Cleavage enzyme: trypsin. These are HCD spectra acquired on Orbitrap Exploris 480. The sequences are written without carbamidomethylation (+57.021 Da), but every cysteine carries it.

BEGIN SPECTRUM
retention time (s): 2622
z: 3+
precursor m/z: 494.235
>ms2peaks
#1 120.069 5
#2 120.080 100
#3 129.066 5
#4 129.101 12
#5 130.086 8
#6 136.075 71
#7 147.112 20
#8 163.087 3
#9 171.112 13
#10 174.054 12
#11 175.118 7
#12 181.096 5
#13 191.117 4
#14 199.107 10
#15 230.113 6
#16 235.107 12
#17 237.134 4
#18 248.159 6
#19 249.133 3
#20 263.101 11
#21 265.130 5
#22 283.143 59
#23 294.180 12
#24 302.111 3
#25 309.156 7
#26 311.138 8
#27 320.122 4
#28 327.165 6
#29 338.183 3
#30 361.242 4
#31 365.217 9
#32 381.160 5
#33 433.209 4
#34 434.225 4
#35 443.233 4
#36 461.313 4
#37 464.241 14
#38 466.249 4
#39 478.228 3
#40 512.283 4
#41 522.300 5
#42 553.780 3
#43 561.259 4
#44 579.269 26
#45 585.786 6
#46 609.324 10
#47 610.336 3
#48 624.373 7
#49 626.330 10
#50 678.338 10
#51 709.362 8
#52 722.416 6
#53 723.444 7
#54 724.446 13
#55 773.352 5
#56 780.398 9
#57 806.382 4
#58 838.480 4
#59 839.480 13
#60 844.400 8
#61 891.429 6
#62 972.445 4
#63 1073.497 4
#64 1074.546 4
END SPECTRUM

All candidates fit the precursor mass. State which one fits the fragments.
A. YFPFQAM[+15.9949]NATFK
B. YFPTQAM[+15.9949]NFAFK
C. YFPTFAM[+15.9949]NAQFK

B, peptide YFPTQAM[+15.9949]NFAFK.

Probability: 0.99
Peaks accounted for: [(120.080, "immonium F"), (129.101, "y1-H2O"), (130.086, "y1-NH3"), (136.075, "immonium Y"), (147.112, "y1"), (171.112, "internal PT-CO"), (181.096, "internal PT-H2O"), (199.107, "internal PT"), (230.113, "internal TQ"), (283.143, "a2"), (294.180, "y2"), (309.156, "internal PTQ-H2O"), (311.138, "b2"), (327.165, "internal PTQ"), (365.217, "y3"), (478.228, "y8-NH3++"), (512.283, "y4"), (553.780, "y10-CH4SO++"), (585.786, "y10++"), (626.330, "y5"), (709.362, "y6-CH4SO"), (773.352, "y6"), (780.398, "y7-CH4SO"), (844.400, "y7"), (972.445, "y8"), (1073.497, "y9")]